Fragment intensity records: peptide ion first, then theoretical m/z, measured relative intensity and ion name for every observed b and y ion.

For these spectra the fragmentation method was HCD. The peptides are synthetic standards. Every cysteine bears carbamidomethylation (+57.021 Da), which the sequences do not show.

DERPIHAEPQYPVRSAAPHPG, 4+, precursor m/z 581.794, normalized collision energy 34
173.092 (1.00) y_2
245.077 (0.03) b_2
310.151 (0.02) y_3
374.690 (0.37) b_6 2+
401.178 (0.04) b_3
407.204 (0.02) y_4
410.209 (0.17) b_7 2+
459.574 (0.05) y_13 3+
474.730 (0.28) b_8 2+
494.770 (0.03) y_10 2+
498.231 (0.01) b_4
523.257 (0.03) b_9 2+
571.953 (0.01) y_16 3+
576.301 (0.04) y_11 2+
587.286 (0.06) b_10 2+
592.632 (0.02) b_15 3+
611.315 (0.24) b_5
616.311 (0.08) b_16 3+
639.990 (0.20) b_17 3+
640.331 (0.24) y_12 2+
668.818 (0.03) b_11 2+
688.857 (0.19) y_13 2+
748.374 (0.08) b_6
753.378 (0.03) y_14 2+
788.897 (0.03) y_15 2+
819.411 (0.02) b_7
888.445 (0.03) b_15 2+
923.963 (0.05) b_16 2+
948.453 (0.10) b_8
959.482 (0.31) b_17 2+
988.532 (0.03) y_10
1008.008 (0.02) b_18 2+

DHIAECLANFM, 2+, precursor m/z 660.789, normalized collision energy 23
150.058 (0.19) y_1
253.093 (0.06) b_2
297.127 (0.68) y_2
363.647 (0.02) b_6 2+
366.177 (0.07) b_3
411.170 (0.18) y_3
420.189 (0.15) b_7 2+
437.214 (0.08) b_4
455.708 (0.28) b_8 2+
482.207 (0.08) y_4
512.729 (0.33) b_9 2+
566.257 (0.13) b_5
586.264 (1.00) b_10 2+
595.291 (0.03) y_5
726.288 (0.14) b_6
755.321 (0.02) y_6
839.372 (0.29) b_7
884.364 (0.01) y_7
910.409 (0.42) b_8
1024.452 (0.59) b_9
1171.520 (0.11) b_10

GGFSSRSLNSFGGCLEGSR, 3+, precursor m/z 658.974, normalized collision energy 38
115.050 (0.04) b_2
175.119 (0.20) y_1
262.119 (0.06) b_3
262.151 (0.03) y_2
319.172 (0.37) y_3
349.151 (0.01) b_4
448.215 (0.32) y_4
561.299 (0.32) y_5
592.284 (0.07) b_6
679.316 (0.09) b_7
721.330 (0.12) y_6
770.370 (0.02) y_14 2+
778.351 (0.28) y_7
792.400 (0.12) b_8
813.886 (0.06) y_15 2+
835.373 (1.00) y_8
857.386 (0.16) b_17 2+
857.402 (0.16) y_16 2+
906.443 (0.16) b_9
930.937 (0.01) y_17 2+
982.441 (0.15) y_9
993.475 (0.14) b_10
1069.473 (0.09) y_10
1140.543 (0.02) b_11
1183.516 (0.04) y_11
1254.586 (0.01) b_13

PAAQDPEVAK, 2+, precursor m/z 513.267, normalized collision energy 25
147.113 (0.13) y_1
169.097 (0.64) b_2
218.150 (0.18) y_2
240.134 (0.27) b_3
317.218 (0.09) y_3
368.193 (0.17) b_4
464.740 (0.05) y_9 2+
483.220 (0.84) b_5
543.314 (1.00) y_5
658.341 (0.23) y_6
709.315 (0.12) b_7
786.399 (0.26) y_7
808.384 (0.15) b_8
857.436 (0.94) y_8
879.421 (0.13) b_9
928.473 (0.44) y_9

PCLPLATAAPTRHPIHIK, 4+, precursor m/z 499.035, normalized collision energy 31
147.113 (0.18) y_1
258.091 (0.28) b_2
260.197 (0.17) y_2
304.200 (0.12) y_5 2+
366.889 (0.13) y_9 3+
371.175 (0.67) b_3
390.568 (0.05) y_10 3+
397.256 (0.18) y_3
414.247 (0.04) y_11 3+
447.930 (0.17) y_12 3+
468.228 (0.47) b_4
471.609 (0.04) y_13 3+
501.304 (0.02) y_8 2+
510.340 (0.01) y_4
541.654 (0.08) y_15 3+
549.830 (1.00) y_9 2+
579.349 (0.03) y_16 3+
581.312 (0.51) b_5
585.349 (0.56) y_10 2+
607.393 (0.07) y_5
616.342 (0.02) b_17 3+
620.867 (0.71) y_11 2+
625.340 (0.04) b_12 2+
652.349 (0.30) b_6
671.391 (0.66) y_12 2+
706.910 (0.38) y_13 2+
744.452 (0.02) y_6
753.396 (0.05) b_7
763.452 (0.05) y_14 2+
811.978 (0.05) y_15 2+
1098.653 (0.02) y_9

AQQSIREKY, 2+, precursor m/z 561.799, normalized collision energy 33
182.081 (0.08) y_1
200.103 (0.48) b_2
310.176 (0.07) y_2
328.162 (0.08) b_3
462.251 (0.11) y_7 2+
471.262 (0.05) b_8 2+
526.280 (0.06) y_8 2+
595.320 (0.14) y_4
684.379 (0.06) b_6
708.404 (0.10) y_5
795.436 (0.57) y_6
813.421 (0.04) b_7
923.495 (1.00) y_7
941.516 (0.07) b_8

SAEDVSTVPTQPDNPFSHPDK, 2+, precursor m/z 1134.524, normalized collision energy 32
147.113 (0.02) y_1
159.076 (0.08) b_2
288.119 (0.08) b_3
359.193 (0.16) y_3
403.146 (0.30) b_4
496.251 (0.05) y_4
502.214 (0.33) b_5
583.283 (0.08) y_5
589.246 (0.05) b_6
690.294 (0.07) b_7
730.352 (0.01) y_6
740.347 (0.14) y_13 2+
789.362 (0.03) b_8
789.881 (0.03) y_14 2+
827.405 (0.15) y_7
933.455 (0.01) y_17 2+
941.448 (0.16) y_8
1056.474 (0.02) y_9
1091.008 (0.01) y_20 2+
1153.527 (0.35) y_10
1281.586 (0.02) y_11
1382.634 (0.03) y_12
1479.686 (1.00) y_13
1578.755 (0.05) y_14
1679.802 (0.04) y_15
1766.834 (0.06) y_16

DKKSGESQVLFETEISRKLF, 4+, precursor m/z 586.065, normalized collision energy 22
166.086 (0.68) y_1
279.170 (0.08) y_2
366.680 (0.06) b_7 2+
382.245 (0.08) y_6 2+
430.709 (0.26) b_8 2+
461.594 (0.10) y_11 3+
480.243 (0.46) b_9 2+
494.617 (0.09) y_12 3+
497.290 (0.11) y_8 2+
536.785 (0.31) b_10 2+
537.303 (0.32) y_13 3+
561.811 (0.20) y_9 2+
566.314 (0.08) y_14 3+
610.320 (0.09) b_11 2+
635.346 (0.99) y_10 2+
674.841 (0.13) b_12 2+
691.888 (1.00) y_11 2+
741.422 (0.53) y_12 2+
789.886 (0.12) b_14 2+
805.451 (0.08) y_13 2+
860.411 (0.06) b_8